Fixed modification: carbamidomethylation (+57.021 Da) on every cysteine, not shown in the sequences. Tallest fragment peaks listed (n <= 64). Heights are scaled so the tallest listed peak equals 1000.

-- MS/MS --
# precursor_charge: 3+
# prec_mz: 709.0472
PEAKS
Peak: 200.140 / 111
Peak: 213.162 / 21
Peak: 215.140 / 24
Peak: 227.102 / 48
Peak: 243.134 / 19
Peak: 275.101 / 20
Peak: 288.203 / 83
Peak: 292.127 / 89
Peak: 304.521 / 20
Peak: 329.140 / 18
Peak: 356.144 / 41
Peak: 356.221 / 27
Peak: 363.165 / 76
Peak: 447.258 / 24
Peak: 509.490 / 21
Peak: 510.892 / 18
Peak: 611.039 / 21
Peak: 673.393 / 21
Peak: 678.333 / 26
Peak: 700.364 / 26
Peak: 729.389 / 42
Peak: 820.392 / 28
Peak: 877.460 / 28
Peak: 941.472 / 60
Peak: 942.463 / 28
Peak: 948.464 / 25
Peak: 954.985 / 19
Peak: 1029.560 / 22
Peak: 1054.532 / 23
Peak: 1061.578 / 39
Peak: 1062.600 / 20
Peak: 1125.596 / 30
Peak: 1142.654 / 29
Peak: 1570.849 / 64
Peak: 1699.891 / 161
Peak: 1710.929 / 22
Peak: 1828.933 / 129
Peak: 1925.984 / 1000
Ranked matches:
#1 AKPEEITERVENIQAELR (90%)
PTMs: none
Elemental formula: C90H153N27O32
Monoisotopic mass: 2124.1175 Da
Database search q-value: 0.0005
Matched peaks:
b2 200.140
int(IT) 215.140
int(PE) 227.102
int(EI) 243.134
y2 288.203
int(PEE) 356.144
y12(2+) 729.389
y16-NH3(2+) 954.985
b9 1054.532
y13 1570.849
y14 1699.891
y15 1828.933
y16 1925.984

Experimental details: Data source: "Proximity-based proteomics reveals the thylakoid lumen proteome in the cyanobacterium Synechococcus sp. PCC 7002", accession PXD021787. The study's record names Synechococcus sp. and Picosynechococcus sp. PCC 7002. Sample details: strain: PCC 7002; material: cells; medium: A+ medium, 37 °C, continuous light; treatment: biotin-phenol 2.5 mM 30 min then H2O2 10 mM 1 min (APEX2 labelling); extract: streptavidin enrichment of biotinylated proteins, on-bead trypsin digest. For digestion, trypsin was used. Instrument for these spectra: Q Exactive HF-X. Note that fragments of known charge are reported as if singly charged.